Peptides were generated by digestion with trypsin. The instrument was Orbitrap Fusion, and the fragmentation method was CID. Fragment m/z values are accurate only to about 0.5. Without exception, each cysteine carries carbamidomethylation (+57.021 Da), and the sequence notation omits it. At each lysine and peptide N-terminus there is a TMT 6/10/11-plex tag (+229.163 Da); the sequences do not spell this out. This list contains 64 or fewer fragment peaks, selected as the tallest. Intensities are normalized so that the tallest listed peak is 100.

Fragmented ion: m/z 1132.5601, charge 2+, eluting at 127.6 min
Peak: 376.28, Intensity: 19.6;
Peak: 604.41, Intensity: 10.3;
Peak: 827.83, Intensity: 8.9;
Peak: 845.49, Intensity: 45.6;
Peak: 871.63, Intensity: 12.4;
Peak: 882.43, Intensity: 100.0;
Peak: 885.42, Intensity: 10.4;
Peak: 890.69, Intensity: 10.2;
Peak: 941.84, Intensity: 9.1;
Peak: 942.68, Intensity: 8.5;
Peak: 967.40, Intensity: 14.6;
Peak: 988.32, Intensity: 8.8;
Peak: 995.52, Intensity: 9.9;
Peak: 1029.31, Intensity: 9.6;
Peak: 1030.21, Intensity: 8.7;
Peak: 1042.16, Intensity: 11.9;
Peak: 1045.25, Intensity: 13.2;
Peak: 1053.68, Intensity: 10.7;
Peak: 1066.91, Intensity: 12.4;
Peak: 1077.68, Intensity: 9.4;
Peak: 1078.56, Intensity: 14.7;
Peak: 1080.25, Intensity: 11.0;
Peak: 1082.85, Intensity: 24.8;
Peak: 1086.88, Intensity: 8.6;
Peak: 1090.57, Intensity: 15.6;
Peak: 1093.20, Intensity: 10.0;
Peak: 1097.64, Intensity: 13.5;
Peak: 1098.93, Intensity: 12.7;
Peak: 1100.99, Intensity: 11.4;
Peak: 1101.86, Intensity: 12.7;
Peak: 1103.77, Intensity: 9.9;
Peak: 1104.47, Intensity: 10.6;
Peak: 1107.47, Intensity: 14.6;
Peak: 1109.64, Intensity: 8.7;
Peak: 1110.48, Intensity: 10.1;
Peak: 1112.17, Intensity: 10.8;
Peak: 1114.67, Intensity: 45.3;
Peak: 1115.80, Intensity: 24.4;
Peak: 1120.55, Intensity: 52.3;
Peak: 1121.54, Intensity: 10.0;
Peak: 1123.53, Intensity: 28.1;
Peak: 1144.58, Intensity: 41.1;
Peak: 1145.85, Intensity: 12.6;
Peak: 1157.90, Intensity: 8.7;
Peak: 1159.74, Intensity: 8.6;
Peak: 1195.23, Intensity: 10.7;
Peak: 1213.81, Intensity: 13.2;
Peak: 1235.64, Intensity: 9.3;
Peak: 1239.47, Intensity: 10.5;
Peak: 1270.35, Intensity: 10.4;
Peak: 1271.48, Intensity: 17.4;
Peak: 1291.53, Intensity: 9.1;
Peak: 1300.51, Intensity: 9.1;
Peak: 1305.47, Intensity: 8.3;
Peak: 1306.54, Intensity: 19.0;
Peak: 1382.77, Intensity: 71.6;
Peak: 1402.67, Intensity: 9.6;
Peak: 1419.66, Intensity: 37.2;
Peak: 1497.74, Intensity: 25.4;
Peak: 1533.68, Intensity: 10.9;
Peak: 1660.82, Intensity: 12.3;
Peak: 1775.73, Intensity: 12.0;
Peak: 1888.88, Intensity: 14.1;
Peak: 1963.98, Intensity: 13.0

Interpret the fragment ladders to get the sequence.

The precursor at m/z 1132.5601, charge 2+, has a neutral mass of 2263.106 Da.

y ions in order from the C-terminus, measured from water plus a proton (19.018):
y1 376.28: +357.26 = K(+229.16)
y(n) 845.49: +469.21 = a gap, left open
y(n) 1120.55: +275.06 = possibly C(+57.02) + D, or F + Q, or M(+15.99) + Q (order not shown)
y(n) 1235.64: +115.09 = D
y(n) 1382.77: +147.13 = F
y(n) 1497.74: +114.97 = D
y(n) 1660.82: +163.08 = Y
y(n) 1963.98: +303.16 = possibly F + R, or M(+15.99) + R (order not shown)
End of the y ladder to MH+: 300.13 = A with the terminal +229.16

b series read N-terminus first; origin at a proton (1.007):
b(n) 604.41: +603.40 = a gap, left open
b(n) 882.43: +278.02 = possibly D + Y, or F + M, or M + M(+15.99) (order not shown)
b(n) 1144.58: +262.15 = possibly D + F, or D + M(+15.99), or M + M, or V + Y (order not shown)
b(n) 1419.66: +275.08 = possibly C(+57.02) + D, or F + Q, or M(+15.99) + Q (order not shown)
b(n) 1533.68: +114.02 = N
b(n) 1775.73: +242.05 = possibly E + L/I, or N + Q (order not shown)
b(n) 1888.88: +113.15 = L/I
Gap from the last b ion to MH+ - H2O: 357.22 = K(+229.16)

Reading, N- to C-terminus: A[303.16 Da]YDFD[275.08 Da]N[242.05 Da]LK (unresolved stretches are given as masses). L stands for leucine or isoleucine, which have the same mass.

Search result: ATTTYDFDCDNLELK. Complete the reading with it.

TTT weighs 303.143, for the gap of 303.16.
C(cam)D weighs 275.058, for the gap of 275.08.
LE weighs 242.127, for the gap of 242.05.
Total: 2263.108 Da calculated, 2263.106 Da from the precursor.

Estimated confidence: high, 99%
Assignments:
y1	376.28
b4	604.41
y5	845.49
b6	882.43
y7	1120.55
y7 iso1	1121.54
prec-H2O²⁺	1123.53
b8	1144.58
y8	1235.64
y9	1382.77
b10	1419.66
y10	1497.74
b11	1533.68
y11	1660.82
b13	1775.73
b14	1888.88
y14	1963.98